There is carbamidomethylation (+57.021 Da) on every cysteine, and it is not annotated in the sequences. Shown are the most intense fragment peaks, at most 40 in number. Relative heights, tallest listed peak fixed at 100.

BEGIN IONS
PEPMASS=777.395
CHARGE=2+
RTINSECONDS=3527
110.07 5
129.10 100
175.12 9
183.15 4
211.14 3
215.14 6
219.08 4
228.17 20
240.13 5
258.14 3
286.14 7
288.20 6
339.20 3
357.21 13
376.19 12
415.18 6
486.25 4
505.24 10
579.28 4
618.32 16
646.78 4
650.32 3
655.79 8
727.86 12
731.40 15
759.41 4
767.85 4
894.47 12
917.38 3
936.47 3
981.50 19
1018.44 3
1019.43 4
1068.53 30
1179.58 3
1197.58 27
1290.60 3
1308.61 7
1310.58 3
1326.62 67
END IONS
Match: VKEESSYLLESNR
Confidence in the match: 99%
Other candidates: none in contention
Chemical formula: C66H108N18O25
Calculated monoisotopic mass: 1552.7733 Da
Matched intensity: 61%
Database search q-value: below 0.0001
Source protein: Protein RUFY3 (Rufy3, Q9D394)
Location: 316-328
Neutral mass: 1552.775 Da
Annotated peaks: 175.12 [y1], 211.14 [b2-NH3], 228.17 [b2], 240.13 [internal KE-H2O], 258.14 [internal KE], 339.20 [b3-H2O], 357.21 [b3], 376.19 [y3], 486.25 [b4], 505.24 [y4], 618.32 [y5], 727.86 [y12²⁺], 731.40 [y6], 894.47 [y7], 936.47 [b8], 981.50 [y8], 1068.53 [y9], 1197.58 [y10], 1308.61 [y11-H2O], 1326.62 [y11]

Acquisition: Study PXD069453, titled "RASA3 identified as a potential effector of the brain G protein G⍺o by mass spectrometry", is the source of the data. The origin of the sample is Mus musculus. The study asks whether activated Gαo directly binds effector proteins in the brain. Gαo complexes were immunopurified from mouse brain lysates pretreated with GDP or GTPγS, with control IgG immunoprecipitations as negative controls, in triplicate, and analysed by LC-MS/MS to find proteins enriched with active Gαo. Whole brain lysate pretreated with GDP or GTPγS; anti-Gαo or control IgG crosslinked-bead IP; short SDS-PAGE gel plug, in-gel trypsin digestion; nanoACQUITY UPLC C18, Q Exactive Plus DDA HCD. Conditions of this sample: material: whole brain lysate immunoprecipitate; treatment: anti-Gαo IP, GTPγS; dose: 100 µM nucleotide; extract: gel plug in-gel tryptic digest. Proteins were proteolysed with trypsin. Spectra were acquired on Q Exactive Plus.